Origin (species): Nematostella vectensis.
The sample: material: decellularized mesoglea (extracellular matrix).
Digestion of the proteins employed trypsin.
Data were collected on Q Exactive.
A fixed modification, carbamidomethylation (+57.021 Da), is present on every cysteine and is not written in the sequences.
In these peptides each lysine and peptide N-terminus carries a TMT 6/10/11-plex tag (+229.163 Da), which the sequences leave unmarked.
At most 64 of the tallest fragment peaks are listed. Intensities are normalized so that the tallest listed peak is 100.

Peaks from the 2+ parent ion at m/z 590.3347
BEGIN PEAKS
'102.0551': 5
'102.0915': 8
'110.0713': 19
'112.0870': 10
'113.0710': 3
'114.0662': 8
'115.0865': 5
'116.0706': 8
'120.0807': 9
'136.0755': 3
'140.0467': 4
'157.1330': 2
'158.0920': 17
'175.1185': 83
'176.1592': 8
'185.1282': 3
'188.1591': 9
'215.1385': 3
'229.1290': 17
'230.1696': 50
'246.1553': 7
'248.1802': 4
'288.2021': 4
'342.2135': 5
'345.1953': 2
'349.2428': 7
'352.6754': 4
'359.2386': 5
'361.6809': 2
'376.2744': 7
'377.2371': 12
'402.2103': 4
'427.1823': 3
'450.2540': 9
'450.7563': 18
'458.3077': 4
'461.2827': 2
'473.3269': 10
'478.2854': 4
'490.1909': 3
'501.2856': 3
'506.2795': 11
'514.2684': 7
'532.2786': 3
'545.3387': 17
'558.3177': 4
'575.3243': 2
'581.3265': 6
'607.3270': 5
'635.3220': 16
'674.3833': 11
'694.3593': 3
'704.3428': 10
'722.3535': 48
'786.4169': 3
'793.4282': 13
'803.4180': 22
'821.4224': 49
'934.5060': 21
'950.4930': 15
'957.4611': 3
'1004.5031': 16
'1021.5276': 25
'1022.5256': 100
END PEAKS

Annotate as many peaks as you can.
175.1185 y1; 246.1553 y2; 359.2386 y3; 458.3077 y4; 545.3387 y5; 674.3833 y6; 803.4180 y7; 377.2371 b1; 506.2795 b2; 635.3220 b3; 722.3535 b4; 821.4224 b5; 934.5060 b6; 158.0920 y1-NH3; 229.1290 y2-NH3; 342.2135 y3-NH3; 704.3428 b4-H2O; 349.2428 a1; 478.2854 a2; 607.3270 a3; 694.3593 a4; 793.4282 a5; 581.3265 p-H2O(2+); 157.1330 IA-CO internal; 185.1282 IA internal; 102.0551 immonium E; 112.0870 immonium R-NH3; 120.0807 immonium F; 230.1696 tag ion

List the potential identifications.
FEESVIAR [99%]

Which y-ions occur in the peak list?
y1, y2, y3, y4, y5, y6 and y7.

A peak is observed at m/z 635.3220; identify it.
The peak at m/z 635.3220 is assigned to b3, which represents the first 3 residues (FEE), charge 1+.

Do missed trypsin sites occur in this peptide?
There are none.